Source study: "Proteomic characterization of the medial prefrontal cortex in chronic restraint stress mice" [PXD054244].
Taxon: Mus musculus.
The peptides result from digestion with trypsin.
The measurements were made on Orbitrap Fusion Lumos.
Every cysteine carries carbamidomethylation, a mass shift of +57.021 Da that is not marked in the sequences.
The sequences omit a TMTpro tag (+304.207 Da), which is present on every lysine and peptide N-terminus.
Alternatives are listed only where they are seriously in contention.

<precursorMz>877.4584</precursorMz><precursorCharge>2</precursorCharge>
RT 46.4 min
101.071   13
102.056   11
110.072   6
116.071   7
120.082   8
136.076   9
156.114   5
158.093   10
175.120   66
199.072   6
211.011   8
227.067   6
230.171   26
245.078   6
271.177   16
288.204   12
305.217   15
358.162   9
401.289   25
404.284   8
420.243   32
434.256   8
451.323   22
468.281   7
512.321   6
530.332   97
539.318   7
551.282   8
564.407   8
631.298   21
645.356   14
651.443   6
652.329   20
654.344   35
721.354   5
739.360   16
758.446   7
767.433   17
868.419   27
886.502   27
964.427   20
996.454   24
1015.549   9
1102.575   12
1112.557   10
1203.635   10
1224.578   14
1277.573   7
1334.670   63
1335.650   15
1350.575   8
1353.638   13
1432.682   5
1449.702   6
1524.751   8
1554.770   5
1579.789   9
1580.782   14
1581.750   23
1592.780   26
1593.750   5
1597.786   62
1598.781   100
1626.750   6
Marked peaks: 175.12 is y1 +R, 288.20 is y2 +L, 401.29 is y3 +I, 530.33 is y4 +E, 645.36 is y5 +D, 758.45 is y6 +L, 886.50 is y7 +Q, 1015.55 is y8 +E, 1102.58 is y9 +S, 1203.64 is y10 +T, 1334.67 is y11 +M, 420.24 is b1 +D, 551.28 is b2 +M, 652.33 is b3 +T, 739.36 is b4 +S, 868.42 is b5 +E, 996.45 is b6 +Q, 1224.58 is b8 +LD, 1353.64 is b9 +E, 1579.79 is b11 +IL, 158.09 is y1-NH3, 271.18 is y2-NH3, 512.32 is y4-H2O, 721.35 is b4-H2O, 1449.70 is b10-NH3, 227.07 is int. DE-H2O, 245.08 is int. DE, 358.16 is int. LDE, 101.07 is imm. Q, 102.06 is imm. E, 305.22 is tag ion, 1580.78 is b11 13C
Peptide call: DMTSEQLDEILR
How sure: very high, 99%
Calculated mass: 1752.8889 Da
Precursor error: +7.6 ppm
Share of listed intensity explained: 55%
Backbone bonds with an ion: 11 of 11
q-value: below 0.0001
Species: Mus musculus
Measured neutral mass: 1752.902 Da